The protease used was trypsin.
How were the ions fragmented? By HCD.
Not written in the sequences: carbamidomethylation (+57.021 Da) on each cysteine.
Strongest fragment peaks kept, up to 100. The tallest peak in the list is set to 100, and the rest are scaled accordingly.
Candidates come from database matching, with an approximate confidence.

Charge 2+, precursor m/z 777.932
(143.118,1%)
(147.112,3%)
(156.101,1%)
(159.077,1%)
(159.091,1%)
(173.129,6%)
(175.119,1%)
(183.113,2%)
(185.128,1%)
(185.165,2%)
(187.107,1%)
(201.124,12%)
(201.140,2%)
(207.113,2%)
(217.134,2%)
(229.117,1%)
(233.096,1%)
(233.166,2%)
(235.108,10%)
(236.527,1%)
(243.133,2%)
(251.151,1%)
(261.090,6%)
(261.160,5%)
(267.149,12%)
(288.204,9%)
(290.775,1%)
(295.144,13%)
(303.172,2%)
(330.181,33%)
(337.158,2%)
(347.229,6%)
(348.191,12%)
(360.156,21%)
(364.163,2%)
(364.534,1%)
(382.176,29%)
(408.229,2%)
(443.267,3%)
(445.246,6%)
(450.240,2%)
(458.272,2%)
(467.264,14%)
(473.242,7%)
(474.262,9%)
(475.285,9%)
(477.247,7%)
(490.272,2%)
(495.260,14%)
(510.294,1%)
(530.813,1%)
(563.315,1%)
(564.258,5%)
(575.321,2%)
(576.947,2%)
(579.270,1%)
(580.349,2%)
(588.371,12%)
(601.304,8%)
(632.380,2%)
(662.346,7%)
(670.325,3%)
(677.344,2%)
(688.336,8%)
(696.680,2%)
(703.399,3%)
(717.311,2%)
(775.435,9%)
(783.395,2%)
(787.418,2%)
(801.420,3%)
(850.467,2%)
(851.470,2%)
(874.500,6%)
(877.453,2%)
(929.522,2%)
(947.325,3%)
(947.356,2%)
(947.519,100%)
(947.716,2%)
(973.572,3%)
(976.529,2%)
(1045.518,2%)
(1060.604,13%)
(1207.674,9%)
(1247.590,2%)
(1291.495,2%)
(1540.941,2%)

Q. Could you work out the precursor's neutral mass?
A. 1553.849 Da = 2 × (m/z − 1.00728).

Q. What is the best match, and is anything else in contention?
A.
- ISFFIPFDIQSLK: very strong, 99%

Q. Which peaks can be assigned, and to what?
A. 147.112 -> y1 | 347.229 -> y3 | 475.285 -> y4 | 588.371 -> y5 | 703.399 -> y6 | 850.467 -> y7 | 947.519 -> y8 | 474.262 -> y8++ | 1060.604 -> y9 | 1207.674 -> y10 | 201.124 -> b2 | 348.191 -> b3 | 495.260 -> b4 | 183.113 -> b2-H2O | 330.181 -> b3-H2O | 477.247 -> b4-H2O | 173.129 -> a2 | 467.264 -> a4 | 207.113 -> int. SF-CO | 229.117 -> int. DI | 233.166 -> int. FI-CO | 235.108 -> int. SF | 261.160 -> int. FI | 267.149 -> int. FF-CO | 295.144 -> int. FF | 360.156 -> int. PFD | 364.163 -> int. SFF-H2O | 382.176 -> int. SFF | 408.229 -> int. FFI | 473.242 -> int. IPFD

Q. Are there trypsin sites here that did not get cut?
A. Zero.

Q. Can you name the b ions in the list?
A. b2, b3 and b4.